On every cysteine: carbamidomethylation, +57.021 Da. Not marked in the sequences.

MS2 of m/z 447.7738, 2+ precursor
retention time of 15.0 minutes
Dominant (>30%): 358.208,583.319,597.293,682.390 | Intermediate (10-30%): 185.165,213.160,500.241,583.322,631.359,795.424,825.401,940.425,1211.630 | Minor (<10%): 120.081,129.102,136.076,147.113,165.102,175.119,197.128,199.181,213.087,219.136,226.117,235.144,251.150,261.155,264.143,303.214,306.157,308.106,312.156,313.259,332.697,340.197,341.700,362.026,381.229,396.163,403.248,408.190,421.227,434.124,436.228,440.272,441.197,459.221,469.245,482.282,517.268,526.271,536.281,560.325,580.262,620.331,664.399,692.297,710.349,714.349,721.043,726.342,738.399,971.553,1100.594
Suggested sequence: LVVPQPGGK
How sure: secure, 99%
Elemental formula: C41H71N11O11 | Precursor error: -0.5 ppm | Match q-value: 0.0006 | Source protein: Uncharacterized protein (CHLRE_14g616700v5, A0A2K3CXM6) | Protein's organism: Chlamydomonas reinhardtii | Neutral mass: 893.533 Da | Order not shown by the fragments: L1-V2, P4-Q5
Fragment matches: y6 at 583.319; y4 at 358.208; y7 at 682.390; b2 at 213.160; a2 at 185.165; y5-NH3 at 469.245; y1-H2O at 129.102; int PQ at 226.117; y4-H2O at 340.197; y7(2+) at 341.700; int VP at 197.128; y1 at 147.113; y3 at 261.155

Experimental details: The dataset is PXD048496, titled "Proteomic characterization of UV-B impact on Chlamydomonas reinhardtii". organism=Chlamydomonas reinhardtii. Conditions of this sample: material: cells, membrane-enriched pellet; treatment: control (UV-B blocked); time: 16 h; medium: High Salt Medium. The proteins had been digested by trypsin. Spectrometer: Q Exactive HF.